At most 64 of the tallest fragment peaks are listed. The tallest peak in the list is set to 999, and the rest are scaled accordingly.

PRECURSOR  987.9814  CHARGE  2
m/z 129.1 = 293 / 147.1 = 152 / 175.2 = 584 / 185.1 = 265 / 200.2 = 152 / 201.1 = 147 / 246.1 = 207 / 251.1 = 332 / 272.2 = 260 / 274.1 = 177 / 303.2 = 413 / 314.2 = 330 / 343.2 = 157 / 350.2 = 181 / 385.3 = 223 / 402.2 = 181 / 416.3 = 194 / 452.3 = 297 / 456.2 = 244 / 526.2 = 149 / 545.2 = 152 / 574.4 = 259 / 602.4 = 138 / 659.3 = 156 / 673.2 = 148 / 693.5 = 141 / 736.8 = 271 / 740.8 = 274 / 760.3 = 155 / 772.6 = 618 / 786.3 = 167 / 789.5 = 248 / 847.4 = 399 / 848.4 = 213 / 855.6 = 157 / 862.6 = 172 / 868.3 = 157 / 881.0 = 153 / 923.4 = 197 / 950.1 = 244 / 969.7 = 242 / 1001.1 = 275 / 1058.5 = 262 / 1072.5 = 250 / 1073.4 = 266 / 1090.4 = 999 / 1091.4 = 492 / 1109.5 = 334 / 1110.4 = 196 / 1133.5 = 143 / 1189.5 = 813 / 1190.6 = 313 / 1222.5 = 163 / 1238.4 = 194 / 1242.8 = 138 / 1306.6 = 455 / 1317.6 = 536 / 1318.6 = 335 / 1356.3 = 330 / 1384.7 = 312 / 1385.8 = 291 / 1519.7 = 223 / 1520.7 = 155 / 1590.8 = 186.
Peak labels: [(175.2, "y1"), (185.1, "b2"), (246.1, "y2"), (303.2, "y3"), (314.2, "b3"), (385.3, "b4"), (416.3, "y4"), (456.2, "b5"), (659.3, "y6"), (760.3, "y7"), (786.3, "b7"), (847.4, "y8"), (848.4, "y8 M+1"), (868.3, "b8-NH3"), (1072.5, "y10-H2O"), (1073.4, "y10-NH3"), (1090.4, "y10"), (1091.4, "y10 M+1"), (1189.5, "y11"), (1190.6, "y11 M+1"), (1317.6, "y12"), (1318.6, "y12 M+1"), (1519.7, "y13"), (1520.7, "y13 M+1"), (1590.8, "y14")]
Candidate sequences:
  IAEAAW(+15.99)QVNESTENIGAR (90%)
Mods: oxidation on W6
Elemental formula: C83H131N25O31
Theoretical neutral mass: 1973.9443 Da
Bonds covered: 14 of 17

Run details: The peptides come from proteins digested with trypsin. Spectra from Orbitrap Fusion, fragmentation method HCD. The fragment scans are low resolution (about ±0.5 m/z).